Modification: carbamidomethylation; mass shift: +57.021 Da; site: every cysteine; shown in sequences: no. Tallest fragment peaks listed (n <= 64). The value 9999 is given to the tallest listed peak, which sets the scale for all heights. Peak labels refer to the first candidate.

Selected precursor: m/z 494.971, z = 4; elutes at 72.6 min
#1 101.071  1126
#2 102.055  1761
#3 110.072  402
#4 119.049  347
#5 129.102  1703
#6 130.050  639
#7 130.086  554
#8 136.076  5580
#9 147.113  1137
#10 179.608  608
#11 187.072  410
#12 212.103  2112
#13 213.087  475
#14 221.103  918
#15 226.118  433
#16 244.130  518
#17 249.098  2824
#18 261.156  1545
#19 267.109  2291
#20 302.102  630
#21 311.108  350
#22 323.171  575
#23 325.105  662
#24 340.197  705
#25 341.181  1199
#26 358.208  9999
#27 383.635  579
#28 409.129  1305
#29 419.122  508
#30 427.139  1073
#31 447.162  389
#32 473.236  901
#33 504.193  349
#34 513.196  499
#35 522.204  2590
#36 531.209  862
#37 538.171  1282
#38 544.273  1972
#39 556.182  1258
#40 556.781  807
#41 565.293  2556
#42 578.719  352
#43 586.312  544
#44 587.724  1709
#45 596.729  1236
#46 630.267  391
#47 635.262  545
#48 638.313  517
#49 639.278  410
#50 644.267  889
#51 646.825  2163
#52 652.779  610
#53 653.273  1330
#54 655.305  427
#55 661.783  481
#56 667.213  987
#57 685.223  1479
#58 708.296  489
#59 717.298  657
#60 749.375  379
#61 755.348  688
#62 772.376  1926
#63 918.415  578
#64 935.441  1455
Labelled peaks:
m/z 101.07: imm(Q)
m/z 102.06: a1
m/z 110.07: imm(H)
m/z 129.10: y1-H2O
m/z 130.09: y1-NH3
m/z 136.08: imm(Y)
m/z 147.11: y1
m/z 179.61: y3++
m/z 187.07: internal AD
m/z 212.10: internal PN
m/z 213.09: internal DP
m/z 244.13: y2-NH3
m/z 249.10: b2-H2O
m/z 261.16: y2
m/z 267.11: b2
m/z 340.20: y3-H2O
m/z 341.18: y3-NH3
m/z 358.21: y3
m/z 409.13: b3-H2O
m/z 419.12: internal CEE
m/z 427.14: b3
m/z 473.24: y4
m/z 522.20: b8-H2O++
m/z 531.21: b8++
m/z 538.17: b4-H2O
m/z 544.27: y5
m/z 556.18: b4
m/z 556.78: y10-NH3++
m/z 565.29: y10++
m/z 587.72: b9-H2O++
m/z 596.73: b9++
m/z 638.31: y11-NH3++
m/z 644.27: b10-H2O++
m/z 646.83: y11++
m/z 653.27: b10++
m/z 655.31: y6-NH3
m/z 667.21: b5-H2O
m/z 685.22: b5
m/z 708.30: b11-H2O++
m/z 717.30: b11++
Leading candidate: EHCEEYGRMLQADPNK (prob. 99%)
Modifications: only the fixed ones
Elemental formula: C81H125N25O29S2
Share of listed intensity explained: 81%
Bonds covered: 13 of 15
Source protein: RNA-splicing ligase RtcB homolog (RTCB, Q9Y3I0)
Protein positions: 191-206
Species: Homo sapiens
Observed mass: 1975.855 Da

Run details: This one is from Homo sapiens. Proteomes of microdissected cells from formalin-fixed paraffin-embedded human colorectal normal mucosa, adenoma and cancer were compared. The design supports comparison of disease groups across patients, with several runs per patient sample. Recorded for this sample: material: colorectal tissue, microdissected cells (FFPE); clinical group: normal mucosa. enzyme=trypsin. The spectra were recorded with HCD fragmentation.